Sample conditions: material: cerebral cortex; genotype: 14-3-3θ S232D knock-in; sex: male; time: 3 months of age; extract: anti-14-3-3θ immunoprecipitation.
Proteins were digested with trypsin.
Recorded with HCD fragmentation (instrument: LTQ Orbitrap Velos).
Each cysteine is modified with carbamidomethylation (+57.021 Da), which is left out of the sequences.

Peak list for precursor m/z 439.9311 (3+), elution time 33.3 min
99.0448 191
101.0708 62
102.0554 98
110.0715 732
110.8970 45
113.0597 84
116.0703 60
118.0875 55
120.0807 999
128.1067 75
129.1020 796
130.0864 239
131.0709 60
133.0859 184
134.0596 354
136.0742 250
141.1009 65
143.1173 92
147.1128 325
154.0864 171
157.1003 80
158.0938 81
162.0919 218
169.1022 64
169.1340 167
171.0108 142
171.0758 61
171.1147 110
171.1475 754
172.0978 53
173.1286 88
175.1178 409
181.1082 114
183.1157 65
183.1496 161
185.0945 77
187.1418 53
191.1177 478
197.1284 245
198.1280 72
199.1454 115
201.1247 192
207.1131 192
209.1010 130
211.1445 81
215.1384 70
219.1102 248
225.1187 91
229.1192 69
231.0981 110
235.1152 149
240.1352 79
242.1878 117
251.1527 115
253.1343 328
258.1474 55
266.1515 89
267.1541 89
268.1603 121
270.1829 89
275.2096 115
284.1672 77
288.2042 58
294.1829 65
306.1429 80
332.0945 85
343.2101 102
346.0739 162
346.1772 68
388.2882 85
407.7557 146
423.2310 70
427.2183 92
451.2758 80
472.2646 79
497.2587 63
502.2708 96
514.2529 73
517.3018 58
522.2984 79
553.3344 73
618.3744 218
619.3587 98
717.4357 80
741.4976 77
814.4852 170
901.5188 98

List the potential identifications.
VVAFSPVTELKK
Conf.: 0.99
Other possibilities: none close

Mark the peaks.
ion	m/z
immonium F	120.0807
y1-H2O	129.1020
a2	171.1475
y1	147.1128
y1-NH3	130.0864
y5	618.3744
y7^2	407.7557
a3	242.1878
b2	199.1454
y2	275.2096
immonium E	102.0554
y8	901.5188
internal-PVTE	427.2183
b3	270.1829
y3	388.2882
internal-AFS	306.1429
y8^2	451.2758